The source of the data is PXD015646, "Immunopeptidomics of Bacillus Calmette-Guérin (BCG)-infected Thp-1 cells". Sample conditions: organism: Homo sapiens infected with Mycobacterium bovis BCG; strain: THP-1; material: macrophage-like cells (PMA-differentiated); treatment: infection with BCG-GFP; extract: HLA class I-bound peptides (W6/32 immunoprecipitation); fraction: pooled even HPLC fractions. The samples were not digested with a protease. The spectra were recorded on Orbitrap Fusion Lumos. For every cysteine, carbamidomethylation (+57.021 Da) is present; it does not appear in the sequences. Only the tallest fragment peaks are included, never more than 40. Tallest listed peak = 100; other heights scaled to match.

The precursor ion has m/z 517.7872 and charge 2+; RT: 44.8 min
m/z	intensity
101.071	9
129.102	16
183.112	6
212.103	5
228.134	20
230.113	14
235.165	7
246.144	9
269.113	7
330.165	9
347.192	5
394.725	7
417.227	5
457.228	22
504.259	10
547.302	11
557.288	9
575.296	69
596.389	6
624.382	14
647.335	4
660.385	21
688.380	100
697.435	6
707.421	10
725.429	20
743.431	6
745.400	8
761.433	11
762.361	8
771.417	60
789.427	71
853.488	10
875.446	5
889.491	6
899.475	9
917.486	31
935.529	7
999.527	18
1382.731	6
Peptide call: RLM(ox)SALTQV 99%
Modified residues: oxidation on M3
Formula: C43H79N13O14S
Share of listed intensity explained: 78%
Bond coverage: 6 of 8
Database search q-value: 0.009
Precursor neutral mass: 1033.560 Da
Fragment matches:
246.144 → y2 +QV
347.192 → y3 +T
417.227 → b3 +RLM(ox)
504.259 → b4 +S
575.296 → b5 +A
688.380 → b6 +L
789.427 → b7 +T
917.486 → b8 +Q
228.134 → y2-H2O
330.165 → y3-NH3
557.288 → b5-H2O
624.382 → b6-CH4SO
725.429 → b7-CH4SO
771.417 → b7-H2O
853.488 → b8-CH4SO
899.475 → b8-H2O
547.302 → a5
660.385 → a6
761.433 → a7
889.491 → a8
212.103 → internal TQ-H2O
230.113 → internal TQ
101.071 → immonium Q